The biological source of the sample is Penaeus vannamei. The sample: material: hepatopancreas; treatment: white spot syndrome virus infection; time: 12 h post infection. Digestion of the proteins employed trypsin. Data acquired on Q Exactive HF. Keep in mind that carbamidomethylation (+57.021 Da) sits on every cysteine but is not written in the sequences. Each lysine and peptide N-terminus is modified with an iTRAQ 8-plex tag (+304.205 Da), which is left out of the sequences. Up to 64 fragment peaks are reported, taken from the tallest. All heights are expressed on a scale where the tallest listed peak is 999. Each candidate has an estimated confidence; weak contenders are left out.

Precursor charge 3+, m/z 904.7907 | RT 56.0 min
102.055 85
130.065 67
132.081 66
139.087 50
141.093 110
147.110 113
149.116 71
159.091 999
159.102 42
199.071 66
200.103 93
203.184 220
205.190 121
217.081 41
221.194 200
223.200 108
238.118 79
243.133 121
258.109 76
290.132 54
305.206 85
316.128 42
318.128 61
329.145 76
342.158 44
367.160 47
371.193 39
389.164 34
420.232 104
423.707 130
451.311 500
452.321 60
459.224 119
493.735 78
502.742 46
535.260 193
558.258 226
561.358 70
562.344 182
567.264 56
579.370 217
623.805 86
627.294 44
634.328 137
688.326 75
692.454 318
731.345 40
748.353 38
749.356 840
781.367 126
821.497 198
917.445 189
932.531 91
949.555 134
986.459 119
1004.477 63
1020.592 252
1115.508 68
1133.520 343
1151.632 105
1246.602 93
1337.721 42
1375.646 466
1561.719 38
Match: DDVDPASELEWMAQELQK (99%)
Precursor mass error: -2.6 ppm | Explained intensity: 71% | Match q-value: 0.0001 | Taxon: Penaeus vannamei | Measured neutral mass: 2711.350 Da | Residues the ladder does not order: P5-A6
Labelled peaks: 102.055 (imm. E), 159.091 (imm. W), 199.071 (int SE-H2O), 200.103 (int AQ), 217.081 (int SE), 243.133 (int EL), 258.109 (int QE), 316.128 (int EW), 329.145 (int AQE), 389.164 (int WMA), 420.232 (b1), 451.311 (y1), 535.260 (b2), 561.358 (y2-H2O), 562.344 (y2-NH3), 579.370 (y2), 627.294 (int PASELE), 634.328 (b3), 692.454 (y3), 731.345 (b4-H2O), 749.356 (b4), 821.497 (y4), 917.445 (b6), 932.531 (y5-NH3), 949.555 (y5), 986.459 (b7-H2O), 1004.477 (b7), 1020.592 (y6), 1115.508 (b8-H2O), 1133.520 (b8), 1151.632 (y7), 1246.602 (b9), 1337.721 (y8), 1375.646 (b10), 1561.719 (b11)